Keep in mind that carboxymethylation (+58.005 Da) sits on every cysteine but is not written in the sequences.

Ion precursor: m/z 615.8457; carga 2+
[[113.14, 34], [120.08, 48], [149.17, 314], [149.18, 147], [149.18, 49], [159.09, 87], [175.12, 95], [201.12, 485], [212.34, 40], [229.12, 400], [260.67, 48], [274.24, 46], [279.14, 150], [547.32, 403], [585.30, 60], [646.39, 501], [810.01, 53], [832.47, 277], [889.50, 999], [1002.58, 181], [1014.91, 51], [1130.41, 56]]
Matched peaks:
889.50 y8
646.39 y6
201.12 a2
547.32 y5
229.12 b2
832.47 y7
1002.58 y9
175.12 y1
159.09 imm(W)
585.30 b5
ID: DLLGWVSTLAR
Confidence: very high
Elemental formula: C56H91N15O16
Calculated mass: 1229.6768 Da
Error: +0.0 ppm
Backbone bonds with an ion: 6 of 10
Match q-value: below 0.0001
Source protein: Microtubule-actin cross-linking factor 1, isoforms 1/2/3/4 (Macf1, Q9QXZ0)
Taxon: Mus musculus

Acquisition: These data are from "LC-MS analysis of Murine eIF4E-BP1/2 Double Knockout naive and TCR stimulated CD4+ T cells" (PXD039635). The analysed material came from Mus musculus. Sample conditions: material: CD4+ T cells. Protein digestion was performed with trypsin. The mass spectrometer was Orbitrap Fusion.